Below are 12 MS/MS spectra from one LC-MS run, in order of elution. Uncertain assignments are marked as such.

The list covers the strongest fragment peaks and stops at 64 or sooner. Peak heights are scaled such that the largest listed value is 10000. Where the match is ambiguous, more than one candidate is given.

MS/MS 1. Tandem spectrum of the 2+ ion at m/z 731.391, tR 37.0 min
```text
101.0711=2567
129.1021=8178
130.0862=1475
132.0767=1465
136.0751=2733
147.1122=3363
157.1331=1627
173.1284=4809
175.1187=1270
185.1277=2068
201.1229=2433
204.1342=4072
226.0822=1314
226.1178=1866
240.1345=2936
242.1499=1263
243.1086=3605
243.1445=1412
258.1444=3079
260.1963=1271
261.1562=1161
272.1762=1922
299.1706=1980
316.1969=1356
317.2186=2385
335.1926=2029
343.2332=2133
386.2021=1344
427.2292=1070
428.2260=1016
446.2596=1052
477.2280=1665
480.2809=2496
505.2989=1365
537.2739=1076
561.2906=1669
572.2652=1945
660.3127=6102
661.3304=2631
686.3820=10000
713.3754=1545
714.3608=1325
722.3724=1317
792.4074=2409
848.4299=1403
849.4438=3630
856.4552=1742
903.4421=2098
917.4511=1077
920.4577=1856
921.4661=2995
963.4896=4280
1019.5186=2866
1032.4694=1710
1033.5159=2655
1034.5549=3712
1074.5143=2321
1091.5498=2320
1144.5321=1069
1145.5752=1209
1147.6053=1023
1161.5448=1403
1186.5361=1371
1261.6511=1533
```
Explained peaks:
y1-H2O 129.1021
y1 147.1122
y8 isotope 921.4661
imm. Q 101.0711
y7 792.4074
y8-NH3 903.4421
b2 185.1277
b3 299.1706
y8 920.4577
y4 477.2280
a2 157.1331
y1-NH3 130.0862
b4 427.2292
Putative peptide: LANQLQTTLNTDK picked at isotope +2 0.90
Cleavages seen: 7 of 12
Likely co-fragmented peptide: ISGLQNYPNNTLK (2+), giving b2 201.1229, b3 258.1444, y2 260.1963, y6 686.3820, y7 849.4438, y8 963.4896, y9 1091.5498, y11 1261.6511

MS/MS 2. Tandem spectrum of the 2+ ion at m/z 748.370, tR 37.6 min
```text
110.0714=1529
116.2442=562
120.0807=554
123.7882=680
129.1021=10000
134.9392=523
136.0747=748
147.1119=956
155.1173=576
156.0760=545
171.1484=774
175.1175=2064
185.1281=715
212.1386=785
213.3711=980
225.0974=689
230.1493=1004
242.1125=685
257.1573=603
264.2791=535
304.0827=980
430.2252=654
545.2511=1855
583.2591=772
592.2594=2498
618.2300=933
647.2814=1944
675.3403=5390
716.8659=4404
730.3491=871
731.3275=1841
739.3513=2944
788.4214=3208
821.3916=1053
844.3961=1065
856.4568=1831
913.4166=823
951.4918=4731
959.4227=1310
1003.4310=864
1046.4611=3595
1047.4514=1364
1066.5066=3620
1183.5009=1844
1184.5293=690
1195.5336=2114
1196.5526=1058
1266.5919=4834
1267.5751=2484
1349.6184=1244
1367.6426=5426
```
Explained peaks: -
Putative peptide: no peptide assigned

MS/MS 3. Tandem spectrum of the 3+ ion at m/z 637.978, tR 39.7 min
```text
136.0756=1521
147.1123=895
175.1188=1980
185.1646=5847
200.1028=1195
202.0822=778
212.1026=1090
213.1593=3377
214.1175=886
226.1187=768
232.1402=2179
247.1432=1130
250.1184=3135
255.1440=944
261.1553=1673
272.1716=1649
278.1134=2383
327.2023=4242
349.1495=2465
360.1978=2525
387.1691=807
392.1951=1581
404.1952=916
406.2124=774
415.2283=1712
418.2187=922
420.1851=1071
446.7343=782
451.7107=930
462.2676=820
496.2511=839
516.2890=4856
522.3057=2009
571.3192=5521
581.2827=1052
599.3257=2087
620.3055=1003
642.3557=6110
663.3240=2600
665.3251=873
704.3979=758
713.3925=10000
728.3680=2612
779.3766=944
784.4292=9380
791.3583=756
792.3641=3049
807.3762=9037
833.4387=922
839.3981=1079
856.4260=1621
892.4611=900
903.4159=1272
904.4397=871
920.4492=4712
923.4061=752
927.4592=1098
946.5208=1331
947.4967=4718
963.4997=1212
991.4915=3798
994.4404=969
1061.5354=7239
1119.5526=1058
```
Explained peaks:
b6 807.3762
y5 516.2890
b7 920.4492
b8 991.4915
y7 792.3641
y7-CH4SO 728.3680
y6 663.3240
y3 360.1978
y2 232.1402
y6-CH4SO 599.3257
y1 175.1188
y8-CH4SO 856.4260
imm. Y 136.0756
a8 963.4997
y9-CH4SO 927.4592
b9 1119.5526
b4 581.2827
a6 779.3766
y8-H2O++ 451.7107
b3 418.2187
b6++ 404.1952
a7 892.4611
b8++ 496.2511
Putative peptide: NFRYPEIAQEM[Oxidation]GVQGR picked at isotope +1 0.99
Cleavages seen: 11 of 15

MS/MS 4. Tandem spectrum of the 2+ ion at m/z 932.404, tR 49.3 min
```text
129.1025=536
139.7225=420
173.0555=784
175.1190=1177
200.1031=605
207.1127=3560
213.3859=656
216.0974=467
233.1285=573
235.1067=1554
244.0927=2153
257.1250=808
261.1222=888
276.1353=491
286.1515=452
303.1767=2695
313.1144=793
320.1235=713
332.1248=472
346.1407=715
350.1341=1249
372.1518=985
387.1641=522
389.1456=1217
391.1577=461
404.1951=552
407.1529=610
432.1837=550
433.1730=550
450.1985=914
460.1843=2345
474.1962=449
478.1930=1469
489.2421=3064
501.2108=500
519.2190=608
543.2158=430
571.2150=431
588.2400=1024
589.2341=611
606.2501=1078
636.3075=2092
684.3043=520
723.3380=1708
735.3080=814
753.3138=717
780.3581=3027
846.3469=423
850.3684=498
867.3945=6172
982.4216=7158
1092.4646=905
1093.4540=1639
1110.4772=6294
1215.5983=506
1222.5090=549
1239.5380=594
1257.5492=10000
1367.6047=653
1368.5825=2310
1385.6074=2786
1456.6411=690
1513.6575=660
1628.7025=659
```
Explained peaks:
y11 1257.5492
y9 982.4216
y10 1110.4772
y8 867.3945
a2 207.1127
y4 489.2421
y7 780.3581
y12 1385.6074
y2 303.1767
b5-H2O 460.1843
y12-NH3 1368.5825
int(QD) 244.0927
y5 636.3075
y6 723.3380
y10-NH3 1093.4540
b2 235.1067
b5 478.1930
b3 350.1341
b4-H2O 389.1456
y1 175.1190
b6 606.2501
b6-H2O 588.2400
int(DGAQ) 372.1518
a5 450.1985
y10-H2O 1092.4646
b7-H2O 735.3080
int(GAQ) 257.1250
int(DG) 173.0555
b7 753.3138
int(FDG) 320.1235
y13 1456.6411
y14 1513.6575
y15 1628.7025
y12-H2O 1367.6047
b4 407.1529
int(QFQD) 519.2190
int(AQ) 200.1031
y11-H2O 1239.5380
int(QFQ) 404.1951
y12-H2O++ 684.3043
y8-NH3 850.3684
int(QF) 276.1353
b3-H2O 332.1248
int(QD-CO) 216.0974
int(FQD) 391.1577
y2-NH3 286.1515
Putative peptide: SFDGAQFQDSGSFGEQR picked at isotope +1 0.99
Cleavages seen: 14 of 16

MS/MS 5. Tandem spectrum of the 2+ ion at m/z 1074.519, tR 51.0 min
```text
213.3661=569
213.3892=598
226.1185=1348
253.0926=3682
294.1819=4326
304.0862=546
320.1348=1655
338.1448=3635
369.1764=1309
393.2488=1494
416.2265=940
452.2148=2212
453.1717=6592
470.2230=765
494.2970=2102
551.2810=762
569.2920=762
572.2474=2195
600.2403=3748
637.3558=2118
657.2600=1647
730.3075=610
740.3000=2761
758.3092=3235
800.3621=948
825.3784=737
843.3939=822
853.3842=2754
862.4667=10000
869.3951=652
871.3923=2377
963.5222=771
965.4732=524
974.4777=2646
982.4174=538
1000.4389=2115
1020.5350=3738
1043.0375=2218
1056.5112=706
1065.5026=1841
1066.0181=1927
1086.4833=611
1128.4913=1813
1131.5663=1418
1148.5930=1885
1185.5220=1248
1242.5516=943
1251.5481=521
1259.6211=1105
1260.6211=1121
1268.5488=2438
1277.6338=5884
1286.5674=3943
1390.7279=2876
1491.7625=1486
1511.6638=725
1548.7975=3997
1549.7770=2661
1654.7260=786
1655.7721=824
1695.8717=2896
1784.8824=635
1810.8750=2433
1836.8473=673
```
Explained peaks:
y7 862.4667
b4 453.1717
y11 1277.6338
y2 294.1819
y14 1548.7975
b12 1286.5674
b5 600.2403
y9 1020.5350
int(HD) 253.0926
b3 338.1448
b7 758.3092
y15 1695.8717
y12 1390.7279
b7-H2O 740.3000
b8-H2O 853.3842
y17++ 974.4777
b12-H2O 1268.5488
y16 1810.8750
b8 871.3923
a5 572.2474
y5 637.3558
b9 1000.4389
y4 494.2970
precursor-NH3++ 1066.0181
y10 1148.5930
precursor-H2O++ 1065.5026
b10 1128.4913
b3-H2O 320.1348
b6 657.2600
y3 393.2488
y13 1491.7625
y10-NH3 1131.5663
int(PQ) 226.1185
int(PQE[Methyl]) 369.1764
b11 1185.5220
y11-NH3 1260.6211
y11-H2O 1259.6211
a8 843.3939
b15 1654.7260
y8 963.5222
int(TPQE[Methyl]) 470.2230
int(PQE[Methyl]TV) 569.2920
b14 1511.6638
b17-H2O 1836.8473
b16-H2O++ 869.3951
b9-H2O 982.4174
y17-H2O++ 965.4732
Putative peptide: AEHDFGTIEQGTPQE[Methyl]TVFK 0.90
Cleavages seen: 15 of 18

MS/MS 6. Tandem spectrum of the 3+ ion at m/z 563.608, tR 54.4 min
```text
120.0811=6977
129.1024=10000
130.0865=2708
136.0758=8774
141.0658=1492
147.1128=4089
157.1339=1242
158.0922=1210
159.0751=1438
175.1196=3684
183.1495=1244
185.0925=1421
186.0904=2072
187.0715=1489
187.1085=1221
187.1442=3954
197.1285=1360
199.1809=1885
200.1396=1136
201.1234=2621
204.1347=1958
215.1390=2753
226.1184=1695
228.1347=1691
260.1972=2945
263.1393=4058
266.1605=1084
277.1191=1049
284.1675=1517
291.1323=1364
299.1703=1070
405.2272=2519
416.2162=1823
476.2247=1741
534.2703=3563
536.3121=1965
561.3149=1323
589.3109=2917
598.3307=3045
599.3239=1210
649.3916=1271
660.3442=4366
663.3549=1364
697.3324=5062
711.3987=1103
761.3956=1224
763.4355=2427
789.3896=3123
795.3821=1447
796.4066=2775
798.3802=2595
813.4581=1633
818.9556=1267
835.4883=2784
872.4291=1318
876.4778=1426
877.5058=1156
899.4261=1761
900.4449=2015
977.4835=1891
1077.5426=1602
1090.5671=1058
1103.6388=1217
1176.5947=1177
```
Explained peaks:
imm. Y 136.0758
imm. F 120.0811
y5 697.3324
b6 660.3442
y1 175.1196
y4 534.2703
b7 789.3896
b5 589.3109
y6 798.3802
y3 405.2272
y7 899.4261
b4 476.2247
a5 561.3149
b8-H2O 872.4291
a7 761.3956
y1-NH3 158.0922
Putative peptide: DRGFIAETTYEMVR picked at isotope +1 0.99
Cleavages seen: 9 of 13

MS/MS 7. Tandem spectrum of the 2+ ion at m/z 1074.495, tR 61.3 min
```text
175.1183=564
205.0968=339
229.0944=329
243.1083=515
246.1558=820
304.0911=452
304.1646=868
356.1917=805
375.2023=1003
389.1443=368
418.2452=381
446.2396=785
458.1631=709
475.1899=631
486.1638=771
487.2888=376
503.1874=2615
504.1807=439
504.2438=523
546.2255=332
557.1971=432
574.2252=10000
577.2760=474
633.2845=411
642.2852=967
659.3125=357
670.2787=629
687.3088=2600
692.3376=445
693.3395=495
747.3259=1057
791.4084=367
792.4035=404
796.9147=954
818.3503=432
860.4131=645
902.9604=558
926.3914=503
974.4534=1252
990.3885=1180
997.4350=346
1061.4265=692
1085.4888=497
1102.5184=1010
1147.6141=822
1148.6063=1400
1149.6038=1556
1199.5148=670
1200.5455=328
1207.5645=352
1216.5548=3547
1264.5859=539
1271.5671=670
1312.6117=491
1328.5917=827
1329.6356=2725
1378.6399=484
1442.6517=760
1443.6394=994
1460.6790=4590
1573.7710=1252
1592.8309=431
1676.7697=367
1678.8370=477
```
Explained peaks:
y8 990.3885
b4 375.2023
b3 304.1646
y12 1328.5917
b5 446.2396
y9 1061.4265
y11 1271.5671
y12-CH4SO 1264.5859
y8-CH4SO 926.3914
b6 577.2760
a5 418.2452
y11-CH4SO 1207.5645
y9-CH4SO 997.4350
b2 205.0968
Putative peptide: GFVAAMQNGPLAGYEM[Oxidation]DTMK picked at isotope +1 0.35; alternatively GFVAAMQN[Deamidated]GPLAGYEM[Oxidation]DTMK 0.35; alternatively GFVAAMQNGPLAGYEMDTM[Oxidation]K picked at isotope +1 0.15

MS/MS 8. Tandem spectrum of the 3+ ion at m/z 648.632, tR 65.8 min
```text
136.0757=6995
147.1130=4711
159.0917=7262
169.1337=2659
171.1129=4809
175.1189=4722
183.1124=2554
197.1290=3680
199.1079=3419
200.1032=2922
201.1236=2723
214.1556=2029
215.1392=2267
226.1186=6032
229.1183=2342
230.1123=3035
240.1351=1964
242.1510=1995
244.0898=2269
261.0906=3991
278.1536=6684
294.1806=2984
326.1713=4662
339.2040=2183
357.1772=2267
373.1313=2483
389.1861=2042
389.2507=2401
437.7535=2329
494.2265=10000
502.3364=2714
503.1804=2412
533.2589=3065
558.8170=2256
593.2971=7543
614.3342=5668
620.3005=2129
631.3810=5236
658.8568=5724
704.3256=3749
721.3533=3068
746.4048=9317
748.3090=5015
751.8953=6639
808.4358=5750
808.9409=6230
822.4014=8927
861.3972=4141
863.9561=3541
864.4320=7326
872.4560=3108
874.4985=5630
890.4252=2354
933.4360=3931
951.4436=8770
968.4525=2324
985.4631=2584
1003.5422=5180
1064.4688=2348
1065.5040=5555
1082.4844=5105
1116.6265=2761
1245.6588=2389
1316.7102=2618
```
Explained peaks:
y4 494.2265
y7 822.4014
y8 951.4436
y5 593.2971
y2 278.1536
y9 1082.4844
b6 748.3090
y1 147.1130
b7 861.3972
y8-H2O 933.4360
y6-NH3 704.3256
y6 721.3533
a2 201.1236
y9-H2O 1064.4688
b2 229.1183
b3 357.1772
y3-H2O 389.1861
Putative peptide: LDQEDFLMETQVSEMK picked at isotope +1 0.99
Cleavages seen: 11 of 15

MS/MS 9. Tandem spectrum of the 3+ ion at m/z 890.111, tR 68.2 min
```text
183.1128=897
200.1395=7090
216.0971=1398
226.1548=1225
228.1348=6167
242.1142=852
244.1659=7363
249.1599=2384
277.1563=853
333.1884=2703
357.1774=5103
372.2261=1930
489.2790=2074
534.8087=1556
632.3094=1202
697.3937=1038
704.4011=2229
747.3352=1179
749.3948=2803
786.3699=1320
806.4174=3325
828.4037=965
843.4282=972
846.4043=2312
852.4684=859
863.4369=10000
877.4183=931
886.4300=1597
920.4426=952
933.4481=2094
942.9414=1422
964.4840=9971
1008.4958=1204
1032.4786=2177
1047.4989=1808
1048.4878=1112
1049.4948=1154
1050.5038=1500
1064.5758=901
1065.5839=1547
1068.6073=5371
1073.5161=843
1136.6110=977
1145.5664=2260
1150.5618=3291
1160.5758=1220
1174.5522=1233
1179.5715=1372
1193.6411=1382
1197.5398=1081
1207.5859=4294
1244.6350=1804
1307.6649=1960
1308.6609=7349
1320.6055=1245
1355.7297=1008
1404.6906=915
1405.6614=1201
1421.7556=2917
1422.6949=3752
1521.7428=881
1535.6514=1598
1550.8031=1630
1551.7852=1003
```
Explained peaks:
y9 863.4369
y10 964.4840
y12 1207.5859
y8 806.4174
y11 1150.5618
y7 749.3948
y3 333.1884
b8 846.4043
b10 1145.5664
b9 1032.4786
y5 489.2790
b11 1244.6350
int(TGG) 216.0971
b6 632.3094
y14-NH3 1405.6614
b7 747.3352
y15 1521.7428
Putative peptide: MKESGVDVWLVNTGWTGGPYGVGTR picked at isotope +2 0.98
Cleavages seen: 14 of 24; Protein match: Phosphoenolpyruvate carboxykinase (ATP) (pckA, A0ABY0UZJ8)

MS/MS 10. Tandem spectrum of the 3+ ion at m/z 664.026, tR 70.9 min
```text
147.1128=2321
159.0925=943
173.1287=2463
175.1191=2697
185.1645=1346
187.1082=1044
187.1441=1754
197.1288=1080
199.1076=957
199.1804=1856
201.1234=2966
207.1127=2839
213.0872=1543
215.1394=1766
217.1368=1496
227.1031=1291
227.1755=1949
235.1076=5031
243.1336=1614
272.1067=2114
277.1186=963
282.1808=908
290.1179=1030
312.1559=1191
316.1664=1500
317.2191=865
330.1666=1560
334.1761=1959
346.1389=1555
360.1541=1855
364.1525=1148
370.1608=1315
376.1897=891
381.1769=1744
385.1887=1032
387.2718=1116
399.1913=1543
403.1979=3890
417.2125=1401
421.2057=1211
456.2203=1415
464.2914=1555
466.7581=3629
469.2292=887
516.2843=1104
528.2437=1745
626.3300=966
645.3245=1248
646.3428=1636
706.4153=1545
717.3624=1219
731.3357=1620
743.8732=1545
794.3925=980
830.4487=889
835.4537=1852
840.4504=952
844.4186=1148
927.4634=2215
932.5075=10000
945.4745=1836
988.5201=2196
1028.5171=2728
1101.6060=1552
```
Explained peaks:
y8 932.5075
y8++ 466.7581
y1 147.1128
b8-H2O 927.4634
y7 835.4537
b8 945.4745
b6 731.3357
y4 464.2914
y6 706.4153
int(PEE[Methyl]) 370.1608
b7 844.4186
y5++ 282.1808
int(PEE[Methyl]V) 469.2292
y3 317.2191
Putative peptide: VKQDMEITIPEE[Methyl]VFGIK 0.85; alternatively VKQDMEITIPE[Methyl]EVFGIK 0.05
The fragments leave the site open.
Cleavages seen: 10 of 16

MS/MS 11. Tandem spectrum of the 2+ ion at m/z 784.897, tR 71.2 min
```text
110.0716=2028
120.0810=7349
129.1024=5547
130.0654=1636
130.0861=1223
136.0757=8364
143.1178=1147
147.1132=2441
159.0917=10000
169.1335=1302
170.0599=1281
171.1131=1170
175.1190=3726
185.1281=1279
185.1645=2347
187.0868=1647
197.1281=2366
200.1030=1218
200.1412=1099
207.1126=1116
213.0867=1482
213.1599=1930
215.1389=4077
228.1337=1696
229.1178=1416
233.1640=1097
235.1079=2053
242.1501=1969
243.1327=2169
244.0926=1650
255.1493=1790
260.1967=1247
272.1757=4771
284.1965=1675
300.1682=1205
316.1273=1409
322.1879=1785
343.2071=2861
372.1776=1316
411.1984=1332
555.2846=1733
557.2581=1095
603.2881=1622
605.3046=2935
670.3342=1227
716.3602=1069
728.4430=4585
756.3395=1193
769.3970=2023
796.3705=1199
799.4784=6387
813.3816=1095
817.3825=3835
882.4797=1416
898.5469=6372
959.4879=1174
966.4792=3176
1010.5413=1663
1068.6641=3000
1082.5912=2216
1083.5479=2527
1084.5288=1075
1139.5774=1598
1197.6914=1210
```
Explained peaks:
imm. W 159.0917
imm. Y 136.0757
y1-H2O 129.1024
a2 215.1389
y1 147.1132
b2 243.1327
y6 769.3970
y8 1010.5413
y9 1139.5774
y7 882.4797
b3-H2O 411.1984
y2 260.1967
y1-NH3 130.0861
Putative peptide: ELWEQLNTMYLK picked at isotope +1 0.95
Cleavages seen: 7 of 11

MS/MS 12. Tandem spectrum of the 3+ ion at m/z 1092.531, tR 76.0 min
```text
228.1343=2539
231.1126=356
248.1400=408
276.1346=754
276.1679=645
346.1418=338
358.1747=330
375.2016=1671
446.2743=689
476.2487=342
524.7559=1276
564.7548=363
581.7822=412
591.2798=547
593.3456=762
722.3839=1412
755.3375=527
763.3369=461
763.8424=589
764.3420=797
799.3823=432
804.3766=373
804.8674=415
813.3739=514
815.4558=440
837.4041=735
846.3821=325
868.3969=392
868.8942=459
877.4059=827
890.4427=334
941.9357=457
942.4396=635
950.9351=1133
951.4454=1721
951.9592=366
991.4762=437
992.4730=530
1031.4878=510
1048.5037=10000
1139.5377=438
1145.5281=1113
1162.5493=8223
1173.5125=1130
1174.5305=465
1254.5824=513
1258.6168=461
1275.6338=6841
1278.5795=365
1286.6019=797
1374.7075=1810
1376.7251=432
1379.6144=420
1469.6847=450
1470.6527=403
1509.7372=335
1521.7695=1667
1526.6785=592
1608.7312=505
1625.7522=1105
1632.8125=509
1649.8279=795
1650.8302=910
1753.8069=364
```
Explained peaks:
y9 1048.5037
y10 1162.5493
y11 1275.6338
b2 228.1343
y12 1374.7075
y8 951.4454
b3 375.2016
y13 1521.7695
y6 722.3839
y9++ 524.7559
b17++ 950.9351
y10-NH3 1145.5281
b15 1625.7522
y14 isotope 1650.8302
b16++ 877.4059
b14++ isotope 764.3420
y14 1649.8279
y5 593.3456
int(QF) 276.1346
y7 837.4041
y4 446.2743
y2 276.1679
b17-NH3++ 942.4396
b14 1526.6785
b14++ 763.8424
b5 591.2798
b9 992.4730
b14-NH3++ 755.3375
b15++ 813.3739
b11 1254.5824
y9-NH3 1031.4878
y14-NH3 1632.8125
b15-NH3 1608.7312
b7 763.3369
y11-NH3 1258.6168
b16-NH3++ 868.8942
b17-H2O++ 941.9357
b10 1139.5377
b18-H2O++ 991.4762
b15-NH3++ 804.8674
y10++ 581.7822
int(QF-CO) 248.1400
b16-H2O++ 868.3969
b15-H2O++ 804.3766
y17-NH3++ 951.9592
b16 1753.8069
b4 476.2487
b3-NH3 358.1747
Putative peptide: INFTDGDTKFDTNGVQFVINPNDEFGLTR picked at isotope +1 0.99
Cleavages seen: 21 of 28

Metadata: Organism: Maribacter sp. MAR_2009_72. The sample: strain: MAR_2009_72 (DSM 29384); material: cells; medium: HaHa_100V with 0.3 g/L casamino acids; treatment: galactose; dose: 2 g/L; time: harvest at OD600 0.25. Proteins were proteolysed with trypsin. Instrument used: Q Exactive HF. Fragmentation used: HCD.